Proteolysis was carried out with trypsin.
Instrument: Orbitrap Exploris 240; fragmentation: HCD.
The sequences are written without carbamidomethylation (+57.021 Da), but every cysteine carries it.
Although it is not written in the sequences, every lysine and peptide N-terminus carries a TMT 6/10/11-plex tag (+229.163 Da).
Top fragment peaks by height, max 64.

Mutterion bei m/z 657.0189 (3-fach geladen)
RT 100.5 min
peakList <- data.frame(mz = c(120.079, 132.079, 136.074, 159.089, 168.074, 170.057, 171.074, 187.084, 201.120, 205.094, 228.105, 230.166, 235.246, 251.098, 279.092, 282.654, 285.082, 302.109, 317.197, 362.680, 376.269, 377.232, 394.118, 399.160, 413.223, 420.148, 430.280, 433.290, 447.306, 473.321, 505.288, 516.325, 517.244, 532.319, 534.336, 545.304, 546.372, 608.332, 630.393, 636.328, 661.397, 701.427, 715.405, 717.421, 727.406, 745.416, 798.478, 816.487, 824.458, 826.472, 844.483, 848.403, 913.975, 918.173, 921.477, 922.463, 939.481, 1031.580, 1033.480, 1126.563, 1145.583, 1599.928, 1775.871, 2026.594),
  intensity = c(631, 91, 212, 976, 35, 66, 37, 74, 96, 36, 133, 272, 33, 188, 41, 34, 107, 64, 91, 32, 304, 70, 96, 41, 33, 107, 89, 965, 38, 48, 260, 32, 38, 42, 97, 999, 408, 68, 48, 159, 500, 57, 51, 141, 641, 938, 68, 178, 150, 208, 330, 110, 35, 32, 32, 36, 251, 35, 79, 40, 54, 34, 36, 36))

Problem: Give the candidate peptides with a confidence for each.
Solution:
* SLDISVWDYDIGK | 99%

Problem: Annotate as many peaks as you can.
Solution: 136.07: immonium Y, 159.09: immonium W, 201.12: IS internal, 230.17: whole tag, 251.10: DY-CO internal, 279.09: DY internal, 302.11: WD internal, 317.20: b1, 376.27: y1, 394.12: DYD internal, 430.28: b2, 433.29: y2, 545.30: b3, 546.37: y3, 661.40: y4, 717.42: a5, 727.41: b5-H2O, 745.42: b5, 816.49: a6, 824.46: y5, 826.47: b6-H2O, 844.48: b6, 921.48: y6-H2O, 922.46: y6-NH3, 939.48: y6, 1145.58: b8

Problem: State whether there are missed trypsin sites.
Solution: It has none.

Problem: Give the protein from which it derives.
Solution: Rabphilin-3A (Rph3a, P47708), residues 621 to 633.

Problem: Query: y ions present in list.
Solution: y1, y2, y3, y4, y5 and y6.